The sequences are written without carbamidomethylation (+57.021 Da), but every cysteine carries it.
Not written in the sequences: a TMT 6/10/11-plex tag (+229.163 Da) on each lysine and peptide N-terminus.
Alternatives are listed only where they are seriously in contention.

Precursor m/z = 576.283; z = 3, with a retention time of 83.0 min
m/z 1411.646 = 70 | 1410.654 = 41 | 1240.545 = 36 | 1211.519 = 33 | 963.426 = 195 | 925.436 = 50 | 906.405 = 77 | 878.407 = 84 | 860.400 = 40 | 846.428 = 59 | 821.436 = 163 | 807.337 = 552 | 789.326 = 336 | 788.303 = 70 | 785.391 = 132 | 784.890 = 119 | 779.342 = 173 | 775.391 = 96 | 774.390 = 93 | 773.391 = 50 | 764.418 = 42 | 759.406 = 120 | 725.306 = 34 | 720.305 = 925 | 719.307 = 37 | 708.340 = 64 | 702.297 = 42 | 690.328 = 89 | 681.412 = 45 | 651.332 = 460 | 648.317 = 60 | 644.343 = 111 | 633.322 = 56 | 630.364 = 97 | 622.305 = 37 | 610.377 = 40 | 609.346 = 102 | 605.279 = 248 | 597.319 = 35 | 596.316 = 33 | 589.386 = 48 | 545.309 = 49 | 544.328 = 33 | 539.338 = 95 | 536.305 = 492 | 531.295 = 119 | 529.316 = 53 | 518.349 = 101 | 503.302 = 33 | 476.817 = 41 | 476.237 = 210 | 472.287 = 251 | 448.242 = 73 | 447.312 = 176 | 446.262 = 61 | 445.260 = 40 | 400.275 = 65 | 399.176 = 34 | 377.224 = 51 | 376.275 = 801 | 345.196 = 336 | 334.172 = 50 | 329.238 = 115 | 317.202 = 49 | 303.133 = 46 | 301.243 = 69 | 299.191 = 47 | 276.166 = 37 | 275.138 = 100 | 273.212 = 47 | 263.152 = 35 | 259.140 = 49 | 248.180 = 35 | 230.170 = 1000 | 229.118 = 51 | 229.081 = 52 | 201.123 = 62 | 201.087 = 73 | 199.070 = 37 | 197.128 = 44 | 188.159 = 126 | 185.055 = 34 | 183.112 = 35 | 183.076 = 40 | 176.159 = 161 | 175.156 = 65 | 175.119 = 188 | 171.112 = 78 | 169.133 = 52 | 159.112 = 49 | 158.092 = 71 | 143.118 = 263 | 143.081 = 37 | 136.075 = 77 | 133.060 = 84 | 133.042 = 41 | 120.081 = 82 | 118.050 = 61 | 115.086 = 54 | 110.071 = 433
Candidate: DMEDSVGLDCK
Conf.: almost certain
Mods: only the fixed ones
Chemical formula: C65[13C]8H121N15[15N]2O26S2
Monoisotopic mass: 1725.8319 Da
Explained intensity: 55%
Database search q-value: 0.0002
From protein: Vang-like protein 1 (VANGL1, Q8TAA9)
Observed mass: 1725.827 Da
Order not shown by the fragments: none
Assignments: {"230.170": "tag ion", "720.305": "b4", "376.275": "y1", "807.337": "b5", "536.305": "y2", "651.332": "y3", "345.196": "b1", "789.326": "b5-H2O", "143.118": "int GL-CO", "605.279": "b3", "476.237": "b2", "963.426": "b7", "779.342": "a5", "821.436": "y5", "878.407": "a6", "171.112": "int GL", "906.405": "b6", "448.242": "a2", "201.123": "int LD-CO", "633.322": "y3-H2O", "229.118": "int LD", "317.202": "a1", "764.418": "y4", "702.297": "b4-H2O", "133.042": "Imm-C(cam)"}

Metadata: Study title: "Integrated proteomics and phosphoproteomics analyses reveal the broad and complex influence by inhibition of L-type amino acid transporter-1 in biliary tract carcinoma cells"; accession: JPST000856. The analysed material came from Homo sapiens. The sample was digested using trypsin. Spectra from Q Exactive.